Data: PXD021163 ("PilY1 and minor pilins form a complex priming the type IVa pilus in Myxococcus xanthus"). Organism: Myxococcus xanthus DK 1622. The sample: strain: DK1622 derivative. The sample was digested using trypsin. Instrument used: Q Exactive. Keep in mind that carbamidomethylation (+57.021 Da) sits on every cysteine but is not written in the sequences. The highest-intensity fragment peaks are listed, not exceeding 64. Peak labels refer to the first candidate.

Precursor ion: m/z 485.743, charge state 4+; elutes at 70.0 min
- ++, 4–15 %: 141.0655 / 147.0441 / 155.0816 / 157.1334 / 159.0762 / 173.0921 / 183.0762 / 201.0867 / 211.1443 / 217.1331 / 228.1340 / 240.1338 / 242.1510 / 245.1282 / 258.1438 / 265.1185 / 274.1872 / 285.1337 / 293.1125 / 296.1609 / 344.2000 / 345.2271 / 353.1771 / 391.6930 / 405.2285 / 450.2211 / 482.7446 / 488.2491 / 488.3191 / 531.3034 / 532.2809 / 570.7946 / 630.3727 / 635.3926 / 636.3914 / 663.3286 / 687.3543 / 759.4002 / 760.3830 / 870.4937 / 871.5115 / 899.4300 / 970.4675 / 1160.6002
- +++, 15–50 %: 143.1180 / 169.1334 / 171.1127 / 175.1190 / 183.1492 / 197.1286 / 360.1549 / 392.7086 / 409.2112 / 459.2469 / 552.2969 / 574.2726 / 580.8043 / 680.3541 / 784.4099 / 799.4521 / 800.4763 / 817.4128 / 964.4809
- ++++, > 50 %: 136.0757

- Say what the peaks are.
  m/z 175.12: y1 +R
m/z 274.19: y2 +V
m/z 405.23: y3 +M
m/z 552.30: y4 +F
m/z 680.35: y5 +Q
m/z 817.41: y6 +H
m/z 409.21: y6 2+
m/z 964.48: y7 +F
m/z 482.74: y7 2+
m/z 532.28: y8 2+ +V
m/z 1160.60: y9 +P
m/z 580.80: y9 2+
m/z 760.38: y12 2+ +PFD
m/z 293.11: b2 +YE
m/z 663.33: y5-NH3
m/z 265.12: a2
m/z 360.15: int(PFD)
m/z 488.25: int(KPFD)
m/z 136.08: immonium Y

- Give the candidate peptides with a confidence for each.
  YEKPFDPVFHQFMVR
ID confidence: secure, 99%
Probable second peptide in the scan: VAGLVWGLR (2+), giving b2 171.11, b3 228.13, y3 345.23, y4 531.30, y5 630.37, y7 800.48, y8 871.51